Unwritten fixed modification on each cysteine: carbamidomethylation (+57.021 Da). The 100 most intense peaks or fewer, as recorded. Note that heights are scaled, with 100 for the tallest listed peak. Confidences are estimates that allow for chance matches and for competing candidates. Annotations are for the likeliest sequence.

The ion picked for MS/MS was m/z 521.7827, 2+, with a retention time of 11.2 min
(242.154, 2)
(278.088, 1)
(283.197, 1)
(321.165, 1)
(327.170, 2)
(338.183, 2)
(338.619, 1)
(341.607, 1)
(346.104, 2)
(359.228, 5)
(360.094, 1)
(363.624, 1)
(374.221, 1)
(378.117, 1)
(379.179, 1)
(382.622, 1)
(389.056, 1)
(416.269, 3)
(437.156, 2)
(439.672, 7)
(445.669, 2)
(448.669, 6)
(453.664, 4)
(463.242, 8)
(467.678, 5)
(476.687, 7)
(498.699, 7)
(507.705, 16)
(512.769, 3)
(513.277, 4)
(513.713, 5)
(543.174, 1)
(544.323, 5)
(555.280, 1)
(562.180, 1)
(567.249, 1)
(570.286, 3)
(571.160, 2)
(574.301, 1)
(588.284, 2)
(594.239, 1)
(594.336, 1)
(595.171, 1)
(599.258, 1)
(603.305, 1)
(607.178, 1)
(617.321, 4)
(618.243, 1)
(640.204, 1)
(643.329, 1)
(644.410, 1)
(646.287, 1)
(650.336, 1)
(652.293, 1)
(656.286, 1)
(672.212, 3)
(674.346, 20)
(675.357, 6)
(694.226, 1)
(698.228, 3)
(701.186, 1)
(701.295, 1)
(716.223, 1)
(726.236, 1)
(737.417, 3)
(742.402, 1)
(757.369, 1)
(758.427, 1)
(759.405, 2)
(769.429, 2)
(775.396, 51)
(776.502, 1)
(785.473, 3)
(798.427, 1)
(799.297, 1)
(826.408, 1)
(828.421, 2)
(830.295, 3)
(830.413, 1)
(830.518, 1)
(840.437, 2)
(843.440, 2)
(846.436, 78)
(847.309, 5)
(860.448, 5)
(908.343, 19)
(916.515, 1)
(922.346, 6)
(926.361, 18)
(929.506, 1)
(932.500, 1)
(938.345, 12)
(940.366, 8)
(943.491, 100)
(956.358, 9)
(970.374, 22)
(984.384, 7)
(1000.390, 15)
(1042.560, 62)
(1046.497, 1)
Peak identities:
463.242	y9-H2O++
512.769	precursor-H2O++
513.277	precursor-NH3++
555.280	b6+
617.321	y5+
674.346	y6+
775.396	y7+
828.421	y8-H2O+
846.436	y8+
943.491	y9+
1042.560	precursor+
Candidates:
* VPATGEEALR: confident, 99%
Theoretical neutral mass: 1041.5455 Da
Error: +5.1 ppm
Bond coverage: 6 of 9
Protein match: Rab GDP dissociation inhibitor (AM587_10009401, W2G5Z9)
Position in protein: 137-146
Measured neutral mass: 1041.551 Da

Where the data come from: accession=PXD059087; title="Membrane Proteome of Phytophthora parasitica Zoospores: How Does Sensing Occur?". Sample organism: Phytophthora nicotianae. Conditions of this sample: material: zoospore flagella membrane fraction; time: zoospore stage; medium: V8 liquid medium, then 2% water agar for 7 days, zoospores released in water; extract: membrane-enriched (Mem-PER), SDS-PAGE gel band in-gel tryptic digest. Proteolysis was carried out with trypsin. The instrument was timsTOF Pro.